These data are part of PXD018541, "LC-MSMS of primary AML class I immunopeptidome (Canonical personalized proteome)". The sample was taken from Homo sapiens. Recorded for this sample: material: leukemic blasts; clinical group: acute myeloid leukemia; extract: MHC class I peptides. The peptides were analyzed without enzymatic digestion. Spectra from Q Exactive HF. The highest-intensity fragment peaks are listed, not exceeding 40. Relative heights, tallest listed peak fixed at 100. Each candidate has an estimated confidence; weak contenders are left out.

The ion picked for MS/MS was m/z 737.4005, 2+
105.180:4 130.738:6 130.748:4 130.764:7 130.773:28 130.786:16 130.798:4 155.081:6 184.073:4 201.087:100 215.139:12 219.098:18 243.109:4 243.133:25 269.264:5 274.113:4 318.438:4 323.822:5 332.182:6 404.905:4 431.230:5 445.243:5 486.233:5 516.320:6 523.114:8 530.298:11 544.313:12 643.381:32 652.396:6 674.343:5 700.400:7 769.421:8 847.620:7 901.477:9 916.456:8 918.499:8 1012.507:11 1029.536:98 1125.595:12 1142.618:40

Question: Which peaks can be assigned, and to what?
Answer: y2 219.098, y3 332.182, b4 445.243, b5 544.313, b6 643.381, b7 700.400, b9 901.477, b10 1029.536, b11 1142.618, y2-H2O 201.087, b8-H2O 769.421, b10-NH3 1012.507, b11-NH3 1125.595, a5 516.320, IE-CO internal 215.139, NQ internal 243.109, IE internal 243.133, PFSV internal 431.230, PFSVV internal 530.298

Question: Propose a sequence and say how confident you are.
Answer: {"IPFSVVGSNQLIEA": "99%"}

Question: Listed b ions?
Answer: b4, b5, b6, b7, b9, b10 and b11.

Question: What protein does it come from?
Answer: Septin-2 (SEPTIN2, Q15019), residues 235 to 248.

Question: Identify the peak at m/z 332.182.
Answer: The identity of the m/z 332.182 peak is y3: the last 3 residues (IEA), charge 1+.

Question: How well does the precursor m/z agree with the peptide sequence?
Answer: A theoretical m/z of 737.4010 puts the error at -0.7 ppm.